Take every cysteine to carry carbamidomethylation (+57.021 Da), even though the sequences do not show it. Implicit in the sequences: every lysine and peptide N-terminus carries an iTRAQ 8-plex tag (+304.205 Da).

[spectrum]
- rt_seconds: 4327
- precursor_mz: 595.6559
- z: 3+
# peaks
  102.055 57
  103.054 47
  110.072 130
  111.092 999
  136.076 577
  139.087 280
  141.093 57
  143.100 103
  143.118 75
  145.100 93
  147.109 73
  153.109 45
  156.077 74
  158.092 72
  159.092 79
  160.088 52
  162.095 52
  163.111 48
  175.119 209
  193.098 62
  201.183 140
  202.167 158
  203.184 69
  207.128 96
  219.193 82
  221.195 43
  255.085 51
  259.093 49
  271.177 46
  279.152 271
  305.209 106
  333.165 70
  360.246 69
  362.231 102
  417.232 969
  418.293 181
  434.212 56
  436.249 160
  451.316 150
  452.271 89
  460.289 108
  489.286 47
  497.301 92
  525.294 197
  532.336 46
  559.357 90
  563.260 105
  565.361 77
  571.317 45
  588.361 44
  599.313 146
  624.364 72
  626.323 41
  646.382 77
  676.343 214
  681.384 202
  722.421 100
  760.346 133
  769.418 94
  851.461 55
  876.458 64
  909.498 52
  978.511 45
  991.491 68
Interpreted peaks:
  175.119 y1 +R
  434.212 y3 +QM
  563.260 y4 +E
  676.343 y5 +L
  876.458 y7 +SI
  991.491 y8 +D
  362.231 b1 +G
  525.294 b2 +Y
  624.364 b3 +V
  681.384 b4 +G
  909.498 b6 +ID
  158.092 y1-NH3
  978.511 b7-H2O
  497.301 a2
  102.055 imm. E
  136.076 imm. Y
Peptide matches: {"GYVGIDSILEQMR": 0.99}
Formula: C71[13C]7H129N20[15N]O24S; Matched intensity: 26%; Bonds covered: 10 of 12; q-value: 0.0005; Protein: Septin-9 (SEPTIN9, Q9UHD8); Residues: 277-289; Protein's organism: Homo sapiens; Measured neutral mass: 1783.946 Da; Order not shown by the fragments: S7-I8, Q11-M12

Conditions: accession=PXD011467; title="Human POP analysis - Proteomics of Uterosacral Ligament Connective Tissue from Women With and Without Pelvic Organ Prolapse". Organism(s): Homo sapiens. Sample conditions: material: uterosacral ligament connective tissue. The peptides result from digestion with trypsin. Instrument | Q Exactive.